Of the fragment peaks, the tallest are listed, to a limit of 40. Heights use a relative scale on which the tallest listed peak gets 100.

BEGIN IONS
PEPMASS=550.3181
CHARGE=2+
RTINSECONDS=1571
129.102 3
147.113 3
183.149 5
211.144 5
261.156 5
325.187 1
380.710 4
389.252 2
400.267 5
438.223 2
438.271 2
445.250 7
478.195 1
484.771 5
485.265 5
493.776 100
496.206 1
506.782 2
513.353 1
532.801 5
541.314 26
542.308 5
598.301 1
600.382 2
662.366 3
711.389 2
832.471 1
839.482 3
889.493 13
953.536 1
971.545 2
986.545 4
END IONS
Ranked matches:
#1 LPGGLC[+57.0215]IKNK (99%)
PTMs: carbamidomethylation on C6; Formula: C48H86N14O13S; Monoisotopic mass: 1098.6220 Da; Explained intensity: 84%; Precursor neutral mass: 1098.622 Da
Peak labels:
y9++: 493.776
parent-H2O++: 541.314
y8: 889.493
y8++: 445.250
a2: 183.149
b2: 211.144
y9-NH3++: 485.265
y2: 261.156
y9: 986.545
y1-H2O: 129.102
b8: 839.482
y5: 662.366
y1: 147.113
b7: 711.389
y3: 389.252
b5: 438.271
b4: 325.187
y7: 832.471
b6: 598.301

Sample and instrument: Sample conditions: run type: standard. Which fragmentation method? HCD. Source: synthetic peptides.